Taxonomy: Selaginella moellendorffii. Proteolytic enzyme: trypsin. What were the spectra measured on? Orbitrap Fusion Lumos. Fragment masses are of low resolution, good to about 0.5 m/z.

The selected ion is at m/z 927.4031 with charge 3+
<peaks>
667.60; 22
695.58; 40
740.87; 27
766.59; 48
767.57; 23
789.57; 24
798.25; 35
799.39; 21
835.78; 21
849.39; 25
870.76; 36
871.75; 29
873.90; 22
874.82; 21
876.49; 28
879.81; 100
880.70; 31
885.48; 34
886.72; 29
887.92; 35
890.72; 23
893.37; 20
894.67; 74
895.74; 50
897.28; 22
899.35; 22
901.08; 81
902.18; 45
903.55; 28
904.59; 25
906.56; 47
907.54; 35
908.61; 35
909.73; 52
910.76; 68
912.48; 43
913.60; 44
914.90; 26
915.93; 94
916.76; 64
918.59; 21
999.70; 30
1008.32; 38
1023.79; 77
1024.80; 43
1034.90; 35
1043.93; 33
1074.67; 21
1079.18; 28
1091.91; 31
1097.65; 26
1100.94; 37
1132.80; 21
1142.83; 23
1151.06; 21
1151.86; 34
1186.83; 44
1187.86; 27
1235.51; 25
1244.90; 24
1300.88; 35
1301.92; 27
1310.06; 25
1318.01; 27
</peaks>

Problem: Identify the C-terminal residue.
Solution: Lysine, symbol K.

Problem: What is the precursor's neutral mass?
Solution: 2779.187 Da [(m/z − 1.00728) × 3].

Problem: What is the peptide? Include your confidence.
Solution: SNHIM(+15.99)WTM(+15.99)GQDFNYEQANTWFK
Conf.: 98%

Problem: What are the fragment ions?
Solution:
b11++ 667.60
y5 695.58
b12++ 740.87
y6 766.59
b13++ 798.25
b14++ 879.81
y7 894.67
y7 M+1 895.74
b16++ 1008.32
y8 1023.79
y8 M+1 1024.80
y17++ 1091.91
b18++ 1100.94
b19++ 1151.06
y9 1186.83
y9 M+1 1187.86
y10 1300.88
y10 M+1 1301.92
b21++ 1318.01

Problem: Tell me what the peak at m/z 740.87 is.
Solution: At m/z 740.87 the ion is b12++, which denotes the first 12 residues (SNHIMWTMGQDF), charge 2+.

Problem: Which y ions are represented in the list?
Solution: y5, y6, y7, y8, y9, y10 and y17.

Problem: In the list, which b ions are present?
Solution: b11, b12, b13, b14, b16, b18, b19 and b21.

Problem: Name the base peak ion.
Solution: The ion observed at m/z 879.81 is b14++. It represents the first 14 residues (SNHIMWTMGQDFNY), charge 2+.